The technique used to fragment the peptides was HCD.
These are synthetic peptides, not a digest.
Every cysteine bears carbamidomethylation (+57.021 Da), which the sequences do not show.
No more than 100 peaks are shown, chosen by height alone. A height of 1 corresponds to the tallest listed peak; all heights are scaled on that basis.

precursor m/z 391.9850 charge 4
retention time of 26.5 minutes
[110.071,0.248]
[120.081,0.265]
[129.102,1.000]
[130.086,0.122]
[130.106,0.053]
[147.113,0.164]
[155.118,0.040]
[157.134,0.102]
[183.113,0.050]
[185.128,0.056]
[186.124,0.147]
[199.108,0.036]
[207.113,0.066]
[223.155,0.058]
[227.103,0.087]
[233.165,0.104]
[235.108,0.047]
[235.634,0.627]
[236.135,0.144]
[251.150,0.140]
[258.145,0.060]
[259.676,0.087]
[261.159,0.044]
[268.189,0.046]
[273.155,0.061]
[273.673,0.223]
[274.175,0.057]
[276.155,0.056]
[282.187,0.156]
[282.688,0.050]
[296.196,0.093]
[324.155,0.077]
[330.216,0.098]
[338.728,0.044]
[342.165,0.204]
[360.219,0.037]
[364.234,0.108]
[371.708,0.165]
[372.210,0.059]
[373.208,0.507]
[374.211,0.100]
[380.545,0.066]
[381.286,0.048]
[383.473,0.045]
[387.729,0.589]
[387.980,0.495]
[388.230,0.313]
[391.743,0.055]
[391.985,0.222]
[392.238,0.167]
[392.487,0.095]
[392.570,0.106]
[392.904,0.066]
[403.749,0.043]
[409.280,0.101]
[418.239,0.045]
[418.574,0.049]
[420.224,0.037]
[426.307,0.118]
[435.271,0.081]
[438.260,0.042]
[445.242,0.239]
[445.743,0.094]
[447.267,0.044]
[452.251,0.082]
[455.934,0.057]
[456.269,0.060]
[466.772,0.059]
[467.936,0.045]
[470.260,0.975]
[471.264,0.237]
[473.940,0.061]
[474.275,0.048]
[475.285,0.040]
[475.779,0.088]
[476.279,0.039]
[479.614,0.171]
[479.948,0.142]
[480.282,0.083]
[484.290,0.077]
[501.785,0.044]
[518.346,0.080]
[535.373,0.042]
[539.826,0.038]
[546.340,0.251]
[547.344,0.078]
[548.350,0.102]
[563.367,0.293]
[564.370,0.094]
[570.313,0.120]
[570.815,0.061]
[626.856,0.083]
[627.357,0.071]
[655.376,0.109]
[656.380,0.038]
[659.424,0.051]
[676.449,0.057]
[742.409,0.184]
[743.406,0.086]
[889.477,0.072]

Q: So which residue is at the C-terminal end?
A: Lysine (K)

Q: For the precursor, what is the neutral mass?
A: First m/z − 1.00728, then × 4: 1563.911 Da.

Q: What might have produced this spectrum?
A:
  KALLHIFSGKPPEK (prob. 0.99)

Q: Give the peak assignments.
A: [(110.071, "imm(H)"), (120.081, "imm(F)"), (129.102, "y1-H2O+"), (130.086, "y1-NH3+"), (130.106, "y1-H2O+ iso1"), (147.113, "y1+"), (157.134, "internal AL-CO"), (183.113, "b2-NH3+"), (185.128, "internal AL"), (186.124, "internal GK"), (199.108, "internal PE-CO"), (207.113, "internal FS-CO"), (223.155, "internal LH-CO"), (227.103, "internal PE"), (233.165, "internal IF-CO"), (235.108, "internal FS"), (235.634, "y4++"), (236.135, "y4++ iso1"), (251.150, "internal LH"), (258.145, "y2-H2O+"), (261.159, "internal IF"), (273.155, "internal SGK"), (273.673, "b5-NH3++"), (274.175, "b5-NH3++ iso1"), (276.155, "y2+"), (282.187, "b5++"), (282.688, "b5++ iso1"), (296.196, "b3-NH3+"), (324.155, "internal PPE"), (330.216, "b6-NH3++"), (338.728, "b6++"), (364.234, "internal LLH"), (371.708, "y7++"), (372.210, "y7++ iso1"), (373.208, "y3+"), (374.211, "y3+ iso1"), (380.545, "y10+++"), (387.729, "precursor-NH3++++"), (387.980, "precursor-NH3++++ iso1"), (388.230, "precursor-NH3++++ iso2"), (391.985, "precursor++++"), (392.238, "precursor++++ iso1"), (392.487, "precursor++++ iso2"), (403.749, "b7-NH3++"), (409.280, "b4-NH3+"), (418.239, "y11+++"), (418.574, "y11+++ iso1"), (420.224, "internal FSGK"), (426.307, "b4+"), (435.271, "internal ALLH"), (445.242, "y8++"), (445.743, "y8++ iso1"), (447.267, "b8-NH3++"), (452.251, "y4-H2O+"), (455.934, "y12+++"), (456.269, "y12+++ iso1"), (470.260, "y4+"), (471.264, "y4+ iso1"), (475.285, "b9-H2O++"), (475.779, "b9-NH3++"), (476.279, "b9-NH3++ iso1"), (479.614, "y13+++"), (479.948, "y13+++ iso1"), (480.282, "y13+++ iso2"), (484.290, "b9++"), (501.785, "y9++"), (535.373, "a5+"), (539.826, "b10-NH3++"), (546.340, "b5-NH3+"), (547.344, "b5-NH3+ iso1"), (563.367, "b5+"), (564.370, "b5+ iso1"), (570.313, "y10++"), (570.815, "y10++ iso1"), (626.856, "y11++"), (627.357, "y11++ iso1"), (655.376, "y6+"), (656.380, "y6+ iso1"), (659.424, "b6-NH3+"), (676.449, "b6+"), (742.409, "y7+"), (743.406, "y7+ iso1"), (889.477, "y8+")]

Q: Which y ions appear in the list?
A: y1, y2, y3, y4, y6, y7, y8, y9, y10, y11, y12 and y13.

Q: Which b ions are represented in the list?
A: b4, b5, b6 and b9.

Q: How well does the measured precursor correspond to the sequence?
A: The theoretical value, m/z 391.9857, yields a relative error of -1.8 ppm.